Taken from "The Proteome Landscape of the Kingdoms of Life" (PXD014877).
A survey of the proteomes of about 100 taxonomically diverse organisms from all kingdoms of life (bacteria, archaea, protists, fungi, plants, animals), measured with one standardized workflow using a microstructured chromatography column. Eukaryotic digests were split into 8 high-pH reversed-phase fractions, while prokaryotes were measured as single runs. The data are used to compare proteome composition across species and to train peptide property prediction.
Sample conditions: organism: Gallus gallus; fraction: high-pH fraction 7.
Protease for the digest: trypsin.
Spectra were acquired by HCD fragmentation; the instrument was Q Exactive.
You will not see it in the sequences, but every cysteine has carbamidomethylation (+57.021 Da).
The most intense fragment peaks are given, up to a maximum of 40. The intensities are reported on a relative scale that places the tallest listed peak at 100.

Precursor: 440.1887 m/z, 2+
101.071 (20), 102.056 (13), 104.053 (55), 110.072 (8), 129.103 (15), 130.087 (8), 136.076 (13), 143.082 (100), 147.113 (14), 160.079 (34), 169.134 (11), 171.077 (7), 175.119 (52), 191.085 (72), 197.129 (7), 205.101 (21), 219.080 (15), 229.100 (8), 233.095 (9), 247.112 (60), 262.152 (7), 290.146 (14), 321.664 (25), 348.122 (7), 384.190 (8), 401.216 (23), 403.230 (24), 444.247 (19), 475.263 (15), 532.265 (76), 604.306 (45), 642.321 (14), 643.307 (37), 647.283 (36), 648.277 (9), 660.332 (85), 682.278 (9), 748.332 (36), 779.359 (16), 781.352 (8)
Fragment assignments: 175.119 [y1 +R]; 401.216 [y3 +PE]; 647.283 [y5 +DM]; 748.332 [y6 +T]; 233.095 [b2 +MT]; 348.122 [b3 +D]; 384.190 [y3-NH3]; 205.101 [a2]; 102.056 [imm(E)]; 104.053 [imm(M)]
Best match: MTDMPER
P(correct): 98%
Calculated mass: 878.3626 Da; Matched intensity: 25%; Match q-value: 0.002; From protein: Transcription elongation factor SPT6 (SUPT6H, A0A8V1AIS5); Measured neutral mass: 878.363 Da